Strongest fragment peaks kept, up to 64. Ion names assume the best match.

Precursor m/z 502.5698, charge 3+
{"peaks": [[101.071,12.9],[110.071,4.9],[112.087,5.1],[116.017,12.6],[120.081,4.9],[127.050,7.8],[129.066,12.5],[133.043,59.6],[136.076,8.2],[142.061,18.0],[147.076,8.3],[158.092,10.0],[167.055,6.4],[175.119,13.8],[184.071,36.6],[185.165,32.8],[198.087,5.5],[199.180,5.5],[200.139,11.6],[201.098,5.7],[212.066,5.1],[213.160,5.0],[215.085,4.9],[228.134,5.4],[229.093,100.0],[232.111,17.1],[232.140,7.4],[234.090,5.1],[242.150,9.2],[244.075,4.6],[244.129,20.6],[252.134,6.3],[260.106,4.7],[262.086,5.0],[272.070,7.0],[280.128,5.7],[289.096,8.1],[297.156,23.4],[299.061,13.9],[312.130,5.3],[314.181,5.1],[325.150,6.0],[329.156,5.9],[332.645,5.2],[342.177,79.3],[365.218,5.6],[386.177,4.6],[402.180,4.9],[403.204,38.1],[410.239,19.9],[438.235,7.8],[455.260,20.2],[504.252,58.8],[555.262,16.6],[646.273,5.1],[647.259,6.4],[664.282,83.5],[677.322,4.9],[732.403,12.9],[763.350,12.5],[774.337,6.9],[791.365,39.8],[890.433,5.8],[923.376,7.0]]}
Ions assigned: imm(Q) (101.071), imm(R-NH3) (112.087), imm(C(cam)) (133.043), y1-NH3 (158.092), y1 (175.119), internal NL-CO (200.139), a2 (201.098), b2-NH3 (212.066), internal NL (228.134), b2 (229.093), internal C[Carbamidomethyl]V-CO (232.111), y2 (232.140), internal C[Carbamidomethyl]T-CO (234.090), internal LQ (242.150), internal C[Carbamidomethyl]T-H2O (244.075), internal C[Carbamidomethyl]V (260.106), internal C[Carbamidomethyl]T (262.086), internal QC[Carbamidomethyl] (289.096), a3 (314.181), b3-NH3 (325.150), y3-NH3 (329.156), y6(2+) (332.645), b3 (342.177), y4-NH3 (386.177), internal LQC[Carbamidomethyl] (402.180), y4 (403.204), b4-NH3 (438.235), b4 (455.260), y5 (504.252), y6-H2O (646.273), y6-NH3 (647.259), y6 (664.282), y7 (763.350), y8 (923.376)
Best hit: [Carbamidomethyl]-GNLLQC[Carbamidomethyl]VC[Carbamidomethyl]TGNGR [more likely than not]

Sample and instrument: The sample comes from Mus musculus. Recorded for this sample: strain: CD1; material: plasma; extract: heparin-bound fraction; health: normal pancreas. Peptides were produced with trypsin as the protease. Source instrument: Q Exactive.